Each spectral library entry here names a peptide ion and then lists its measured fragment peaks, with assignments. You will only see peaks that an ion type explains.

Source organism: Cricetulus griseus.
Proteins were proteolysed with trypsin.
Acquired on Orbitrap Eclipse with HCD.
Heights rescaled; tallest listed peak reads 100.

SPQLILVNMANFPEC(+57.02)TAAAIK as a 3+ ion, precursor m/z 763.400
199.18 [5] = internal LI-CO
214.12 [5] = internal VN
226.12 [5] = internal PQ
227.10 [6] = internal PE
227.18 [4] = internal LI
246.09 [5] = internal NM
313.15 [5] = b3+
339.20 [6] = internal PQL
426.24 [17] = b4+
431.17 [5] = internal NMAN
480.74 [49] = y9++
511.32 [5] = a5+
539.32 [22] = b5+
554.28 [16] = y10++
630.25 [6] = internal PEC(+57.02)TAA
652.40 [22] = b6+
734.39 [15] = y7+
751.47 [18] = b7+
848.49 [6] = b8-NH3+
863.43 [15] = y8+
865.51 [32] = b8+
960.48 [100] = y9+
996.56 [11] = b9+
1067.59 [9] = b10+
1107.55 [13] = y10+
1181.64 [6] = b11+
1221.59 [18] = y11+
Certainty: secure, 98%

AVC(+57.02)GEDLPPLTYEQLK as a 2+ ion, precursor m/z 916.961
147.11 [1] = y1+
171.11 [3] = b2+
218.06 [4] = internal C(+57.02)G
260.11 [1] = internal VC(+57.02)
260.20 [1] = y2+
331.14 [7] = b3+
347.10 [11] = internal C(+57.02)GE
388.17 [1] = b4+
388.26 [2] = y3+
409.25 [2] = internal PPLT
446.17 [2] = internal VC(+57.02)GE
462.13 [22] = internal C(+57.02)GED
489.21 [2] = a5+
517.21 [2] = b5+
517.30 [3] = y4+
544.80 [4] = y9++
572.31 [1] = internal PPLTY
614.23 [3] = b6-H2O+
632.24 [7] = b6+
680.36 [5] = y5+
701.35 [3] = internal PPLTYE
717.33 [4] = a7+
727.31 [2] = b7-H2O+
745.32 [6] = b7+
781.41 [6] = y6+
894.49 [2] = y7+
991.55 [12] = y8+
1070.59 [4] = y9-H2O+
1088.60 [100] = y9+
1201.69 [7] = y10+
1316.71 [7] = y11+
1445.76 [2] = y12+
1502.78 [7] = y13+
Certainty: secure, 99%

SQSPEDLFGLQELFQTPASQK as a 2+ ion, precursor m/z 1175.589
216.10 [20] = b2+
342.13 [19] = internal PED
362.20 [18] = y3+
389.22 [13] = internal LFQ
429.16 [17] = internal SPED
455.22 [11] = internal PEDL
530.29 [100] = y5+
631.34 [47] = y6+
739.33 [12] = b7-H2O+
759.40 [12] = y7+
904.41 [12] = b8+
906.47 [29] = y8+
1019.55 [16] = y9+
1024.53 [17] = y18++
1148.59 [20] = y10+
1276.65 [27] = y11+
1389.75 [11] = y12+
1446.76 [50] = y13+
1593.83 [40] = y14+
Certainty: secure, 99%

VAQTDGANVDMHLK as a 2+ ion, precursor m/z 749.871
129.10 [15] = y1-H2O+
130.09 [7] = y1-NH3+
143.12 [19] = a2+
147.11 [14] = y1+
171.11 [26] = b2+
200.10 [17] = internal AQ
212.10 [7] = internal QT-H2O
223.16 [6] = internal HL-CO
230.11 [11] = internal QT
251.15 [23] = internal HL
260.20 [19] = y2+
299.17 [31] = b3+
327.13 [8] = internal QTD-H2O
345.14 [8] = internal QTD
397.26 [21] = y3+
400.22 [12] = b4+
416.18 [5] = internal AQTD
487.25 [6] = a5+
492.75 [5] = y9++
515.25 [9] = b5+
528.30 [28] = y4+
600.79 [8] = y11++
643.32 [34] = y5+
655.81 [46] = y12-H2O++
656.31 [49] = y12-NH3++
664.82 [14] = y12++
691.33 [10] = y13-H2O++
700.34 [19] = y13++
740.86 [17] = precursor-H2O++
742.39 [18] = y6+
839.40 [10] = b9-NH3+
856.43 [42] = y7+
927.47 [17] = y8+
984.49 [68] = y9+
1081.52 [9] = y10-H2O+
1099.52 [65] = y10+
1182.56 [9] = y11-H2O+
1200.57 [100] = y11+
1311.60 [13] = y12-NH3+
1328.63 [7] = y12+
Certainty: secure, 99%